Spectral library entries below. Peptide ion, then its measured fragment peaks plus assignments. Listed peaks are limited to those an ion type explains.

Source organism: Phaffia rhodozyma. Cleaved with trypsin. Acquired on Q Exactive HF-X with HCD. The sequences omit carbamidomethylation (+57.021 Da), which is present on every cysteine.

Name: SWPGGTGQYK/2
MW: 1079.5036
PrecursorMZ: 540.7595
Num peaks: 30
115.050 122 int(GG)
127.087 22 int(PG-CO)
129.102 52 y1-H2O
130.086 32 y1-NH3
136.075 38 immonium Y
147.113 61 y1
155.081 79 int(PG)
159.076 10 int(GT)
159.092 31 immonium W
212.103 23 int(PGG)
246.123 648 a2
256.107 13 b2-H2O
274.118 367 b2
292.165 12 y2-H2O
310.176 62 y2
313.150 26 int(PGGT)
395.198 34 y8-H2O(2+)
404.203 999 y8(2+)
420.223 11 y3-H2O
438.234 16 y3
495.256 58 y4
498.230 97 int(PGGTGQ)
596.305 32 y5
643.283 35 b7
653.324 148 y6
692.335 18 y7-H2O
710.346 477 y7
789.388 56 y8-H2O
790.379 33 y8-NH3
807.398 883 y8
Posterior probability: 99%

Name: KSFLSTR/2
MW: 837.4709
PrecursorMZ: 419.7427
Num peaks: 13
112.087 66 immonium R-NH3
120.081 250 immonium F
158.092 68 y1-NH3
175.119 477 y1
198.124 69 b2-H2O
199.108 133 b2-NH3
216.134 68 b2
363.198 167 b3
411.228 167 p-NH3(2+)
476.283 182 b4
623.351 343 y5
692.373 85 y6-H2O
710.383 999 y6
Posterior probability: 99%